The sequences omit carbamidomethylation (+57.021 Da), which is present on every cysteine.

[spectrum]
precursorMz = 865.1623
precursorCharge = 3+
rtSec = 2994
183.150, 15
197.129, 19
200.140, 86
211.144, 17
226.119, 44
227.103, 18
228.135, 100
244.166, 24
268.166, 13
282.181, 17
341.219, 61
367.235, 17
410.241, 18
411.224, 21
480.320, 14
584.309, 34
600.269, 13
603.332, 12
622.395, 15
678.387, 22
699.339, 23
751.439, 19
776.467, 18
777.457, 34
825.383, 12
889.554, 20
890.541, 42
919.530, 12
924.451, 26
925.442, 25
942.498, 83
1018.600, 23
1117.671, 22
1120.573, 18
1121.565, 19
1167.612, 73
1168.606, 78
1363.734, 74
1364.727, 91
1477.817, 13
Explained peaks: y2 244.166 | y8 942.498 | y10 1167.612 | y10++ 584.309 | y12 1363.734 | b2 228.135 | b3 341.219 | b6 622.395 | b7 751.439 | b9 919.530 | b10 1018.600 | b11 1117.671 | a2 200.140 | int. LP-CO 183.150 | int. PV 197.129 | int. LP 211.144 | int. PQ 226.119 | int. Q(deam)P 227.103 | int. PAV 268.166 | int. PLA 282.181 | int. PAVV 367.235 | int. PLAQ(deam) 411.224 | int. PAVVL 480.320 | int. PEIME 600.269 | int. PEIMEV 699.339 | y10 isotope 1168.606 | y12 isotope 1364.727
Match: NILPLAQ(deam)PAVVLPVPQPEIMEVPK (90%)
Modifications: deamidation on Q7; Mass error: +1.9 ppm; Protein's organism: Homo sapiens

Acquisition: The biological material was derived from Homo sapiens. Sample conditions: material: breast milk. The technique used to fragment the peptides was HCD.